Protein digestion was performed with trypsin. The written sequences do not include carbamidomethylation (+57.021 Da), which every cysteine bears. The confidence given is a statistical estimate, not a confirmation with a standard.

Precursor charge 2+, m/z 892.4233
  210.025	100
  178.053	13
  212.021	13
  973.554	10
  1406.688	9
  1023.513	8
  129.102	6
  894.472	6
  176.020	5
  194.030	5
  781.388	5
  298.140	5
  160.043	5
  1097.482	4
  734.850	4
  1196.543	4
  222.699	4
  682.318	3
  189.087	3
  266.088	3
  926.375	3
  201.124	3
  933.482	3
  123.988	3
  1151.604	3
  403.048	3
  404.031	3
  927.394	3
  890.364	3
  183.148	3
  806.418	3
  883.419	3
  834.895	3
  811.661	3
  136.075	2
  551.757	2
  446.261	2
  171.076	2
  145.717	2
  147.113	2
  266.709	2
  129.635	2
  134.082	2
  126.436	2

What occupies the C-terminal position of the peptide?
That is arginine (R).

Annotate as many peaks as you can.
imm. Y 136.075 | b3-H2O 298.140 | b10++ 551.757 | y5 682.318 | y12++ 734.850 | y6 781.388 | y14++ 834.895 | prec-H2O++ 883.419 | b8 890.364 | y7 894.472 | y8 1023.513 | y9 1151.604

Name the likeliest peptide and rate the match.
  DSLSDDKEIVNTYER, probability 99%